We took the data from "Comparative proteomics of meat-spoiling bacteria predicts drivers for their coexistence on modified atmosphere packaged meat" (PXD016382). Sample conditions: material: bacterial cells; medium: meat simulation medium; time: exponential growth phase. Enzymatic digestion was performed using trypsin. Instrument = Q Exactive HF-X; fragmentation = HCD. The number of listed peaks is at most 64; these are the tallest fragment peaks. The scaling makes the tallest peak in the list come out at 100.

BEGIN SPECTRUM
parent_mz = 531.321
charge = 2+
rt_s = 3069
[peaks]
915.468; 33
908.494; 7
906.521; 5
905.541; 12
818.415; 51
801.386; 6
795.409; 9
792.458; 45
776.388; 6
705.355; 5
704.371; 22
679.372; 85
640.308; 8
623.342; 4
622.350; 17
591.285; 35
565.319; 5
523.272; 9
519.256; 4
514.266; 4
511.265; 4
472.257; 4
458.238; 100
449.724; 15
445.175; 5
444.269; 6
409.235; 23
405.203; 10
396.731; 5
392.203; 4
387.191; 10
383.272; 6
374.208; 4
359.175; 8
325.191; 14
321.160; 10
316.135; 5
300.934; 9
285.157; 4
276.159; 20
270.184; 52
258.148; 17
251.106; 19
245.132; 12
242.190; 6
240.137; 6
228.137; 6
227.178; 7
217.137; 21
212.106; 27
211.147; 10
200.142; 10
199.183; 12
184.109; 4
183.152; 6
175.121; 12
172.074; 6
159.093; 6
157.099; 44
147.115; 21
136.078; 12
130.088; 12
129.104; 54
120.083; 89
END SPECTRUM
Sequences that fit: {"(carb)-IILGGGVPHR": 0.85, "another sequence or form": 0.15}
Chemical formula: C47H80N16O12 | Calculated monoisotopic mass: 1060.6142 Da | Share of listed intensity explained: 34% | Cleavages seen: 6 of 9 | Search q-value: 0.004 | Residues the ladder does not order: G5-V7, P8-H9
Labelled peaks: y1 (175.121); y3 (409.235); y6 (622.350); y7 (679.372); y8 (792.458); y8^2 (396.731); y9 (905.541); b1 (157.099); b2 (270.184); b3 (383.272); a1 (129.104); a2 (242.190); int GGG (172.074); int LGG (228.137); int LGGG (285.157)